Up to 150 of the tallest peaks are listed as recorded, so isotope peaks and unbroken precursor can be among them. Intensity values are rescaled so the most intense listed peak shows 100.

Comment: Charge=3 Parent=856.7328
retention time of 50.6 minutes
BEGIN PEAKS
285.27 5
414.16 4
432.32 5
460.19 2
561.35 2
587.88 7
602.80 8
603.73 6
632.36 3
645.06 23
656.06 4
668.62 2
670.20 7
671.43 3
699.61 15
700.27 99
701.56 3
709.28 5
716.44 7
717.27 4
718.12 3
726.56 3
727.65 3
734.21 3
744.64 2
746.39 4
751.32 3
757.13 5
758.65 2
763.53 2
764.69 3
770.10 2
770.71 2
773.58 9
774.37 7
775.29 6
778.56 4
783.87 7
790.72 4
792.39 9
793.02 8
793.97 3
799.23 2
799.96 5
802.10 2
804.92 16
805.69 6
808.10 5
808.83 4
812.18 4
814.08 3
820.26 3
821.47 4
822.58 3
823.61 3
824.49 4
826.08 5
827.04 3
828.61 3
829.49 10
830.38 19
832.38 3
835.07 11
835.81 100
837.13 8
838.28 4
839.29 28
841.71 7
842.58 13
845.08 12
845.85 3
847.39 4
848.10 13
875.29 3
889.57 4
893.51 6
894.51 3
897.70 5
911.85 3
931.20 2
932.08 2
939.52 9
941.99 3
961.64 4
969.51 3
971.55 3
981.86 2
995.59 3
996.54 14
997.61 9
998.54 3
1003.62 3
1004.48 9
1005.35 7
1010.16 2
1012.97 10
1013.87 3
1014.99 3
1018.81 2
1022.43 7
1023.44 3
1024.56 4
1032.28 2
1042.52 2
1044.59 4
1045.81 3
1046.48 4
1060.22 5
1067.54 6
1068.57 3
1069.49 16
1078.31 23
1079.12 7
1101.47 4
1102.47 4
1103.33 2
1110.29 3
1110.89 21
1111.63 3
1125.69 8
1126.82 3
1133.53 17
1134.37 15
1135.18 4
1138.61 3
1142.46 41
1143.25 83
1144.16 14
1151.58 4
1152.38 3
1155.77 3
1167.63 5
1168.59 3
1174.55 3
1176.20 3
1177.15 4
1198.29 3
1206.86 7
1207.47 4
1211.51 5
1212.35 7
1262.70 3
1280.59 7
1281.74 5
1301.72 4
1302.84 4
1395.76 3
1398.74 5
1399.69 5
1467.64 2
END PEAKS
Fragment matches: 432.32 y4, 561.35 y5 +E, 746.39 y7 +NA, 893.51 y8 +M(ox), 1022.43 y9 +E, 1151.58 y10 +E, 1280.59 y11 +E, 1078.31 y18^2, 1142.46 y19^2 +E, 804.92 y20^3 +K, 285.27 b2 +(cam)-VK, 1044.59 b8, 645.06 b10^2 +ED, 1125.69 b18^2, 700.27 b11-18^2, 829.49 b13-18^2, 1004.48 b16^2 or y9-18, 1133.53 y19-18^2 or y10-18, 894.51 y8 isotope, 1023.44 y9 isotope, 1152.38 y10 isotope, 1281.74 y11 isotope
Top hit: (cam)-VKEMTERLEDEEEM(ox)NAELTAK, probability 50% or VK(cam)EMTERLEDEEEM(ox)NAELTAK, probability 35% or something else, probability 15%
Too few site-determining ions to place the modification firmly.

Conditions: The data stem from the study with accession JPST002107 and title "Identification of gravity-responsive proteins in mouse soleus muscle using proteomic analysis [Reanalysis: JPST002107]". Species: Mus musculus. Proteins were digested with trypsin. Instrument used: LTQ Orbitrap Elite. Fragment masses are of low resolution, good to about 0.5 m/z.